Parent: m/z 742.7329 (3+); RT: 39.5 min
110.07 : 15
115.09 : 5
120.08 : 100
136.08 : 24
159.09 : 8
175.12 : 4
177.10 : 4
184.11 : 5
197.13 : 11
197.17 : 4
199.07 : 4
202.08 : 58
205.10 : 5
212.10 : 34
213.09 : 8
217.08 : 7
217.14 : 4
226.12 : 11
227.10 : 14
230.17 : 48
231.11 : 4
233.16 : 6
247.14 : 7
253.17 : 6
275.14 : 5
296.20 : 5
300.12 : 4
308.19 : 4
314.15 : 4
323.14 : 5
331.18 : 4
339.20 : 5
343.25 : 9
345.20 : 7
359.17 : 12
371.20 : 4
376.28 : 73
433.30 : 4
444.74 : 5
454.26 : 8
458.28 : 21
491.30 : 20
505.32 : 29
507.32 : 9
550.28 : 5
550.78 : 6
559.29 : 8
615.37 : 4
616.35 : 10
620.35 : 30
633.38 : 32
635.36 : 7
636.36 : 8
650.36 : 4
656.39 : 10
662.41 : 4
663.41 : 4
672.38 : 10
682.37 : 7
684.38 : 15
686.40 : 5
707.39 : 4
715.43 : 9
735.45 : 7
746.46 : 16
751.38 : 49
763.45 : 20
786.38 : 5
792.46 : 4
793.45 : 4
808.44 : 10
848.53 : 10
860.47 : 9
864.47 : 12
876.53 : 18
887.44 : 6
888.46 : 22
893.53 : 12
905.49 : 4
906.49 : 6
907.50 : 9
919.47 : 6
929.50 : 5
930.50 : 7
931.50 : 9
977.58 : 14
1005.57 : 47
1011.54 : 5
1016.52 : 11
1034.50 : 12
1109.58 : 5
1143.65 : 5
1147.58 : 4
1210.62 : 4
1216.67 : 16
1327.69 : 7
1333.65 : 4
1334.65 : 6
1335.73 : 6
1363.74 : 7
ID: [TMT6plex]-DLPEGFQTSEFLQEK[TMT6plex] - high
Modified residues: a TMT 6/10/11-plex tag on the N-terminus and a TMT 6/10/11-plex tag on K15
Calculated monoisotopic mass: 2225.1622 Da
Backbone bonds with an ion: 10 of 14
Measured neutral mass: 2225.177 Da
Stretches of unproven order: P3-E4, G5-F6, T8-E10
Fragment ions: F immonium (120.08), intact tag (230.17), y_2 2+ (253.17), y_3-H2O 2+ (308.19), b_1 (345.20), y_1 (376.28), b_2 (458.28), y_2 (505.32), y_3-H2O (615.37), y_3-NH3 (616.35), y_3 (633.38), b_4 (684.38), y_4 (746.46), a_6 (860.47), b_6 (888.46), y_5 (893.53), b_7 (1016.52), b_10 (1333.65), b_10 13C (1334.65)

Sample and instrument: This one is from Chryseobacterium sp. P567. Conditions of this sample: strain: WX1; material: cells; time: 24 h; medium: doxycycline degradation medium. Digestion enzyme: trypsin. Data were collected with HCD fragmentation on Orbitrap Exploris 480.